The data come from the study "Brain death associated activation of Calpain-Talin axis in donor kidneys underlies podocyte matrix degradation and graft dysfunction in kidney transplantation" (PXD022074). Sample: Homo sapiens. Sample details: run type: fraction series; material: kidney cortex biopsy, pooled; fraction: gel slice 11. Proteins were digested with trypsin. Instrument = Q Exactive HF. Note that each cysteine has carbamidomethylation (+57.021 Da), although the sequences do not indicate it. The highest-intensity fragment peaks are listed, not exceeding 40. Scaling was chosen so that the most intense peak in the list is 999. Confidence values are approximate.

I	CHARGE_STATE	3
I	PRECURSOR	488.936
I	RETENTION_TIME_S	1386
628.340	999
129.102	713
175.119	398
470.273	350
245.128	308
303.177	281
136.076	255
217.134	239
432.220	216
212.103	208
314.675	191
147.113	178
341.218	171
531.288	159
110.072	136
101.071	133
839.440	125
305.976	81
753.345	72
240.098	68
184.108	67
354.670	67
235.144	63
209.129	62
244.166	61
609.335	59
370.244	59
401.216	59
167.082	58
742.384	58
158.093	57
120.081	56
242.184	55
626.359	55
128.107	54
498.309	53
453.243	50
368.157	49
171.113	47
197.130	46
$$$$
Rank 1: IKQQQPNPVEQR
Confidence in the match: very high
Protein match: Myotubularin (MTM1, Q13496) | Position in protein: 545-556 | Observed mass: 1463.786 Da | Order not shown by the fragments: I1-K2
Peak labels:
628.340 → y5
175.119 → y1
303.177 → y2
432.220 → y3
212.103 → internal PN
314.675 → y5^2+
531.288 → y4
101.071 → Q immonium
839.440 → y7
184.108 → internal PN-CO
609.335 → b5-NH3
370.244 → b3
742.384 → y6
158.093 → y1-NH3
242.184 → b2
626.359 → b5
197.130 → internal PV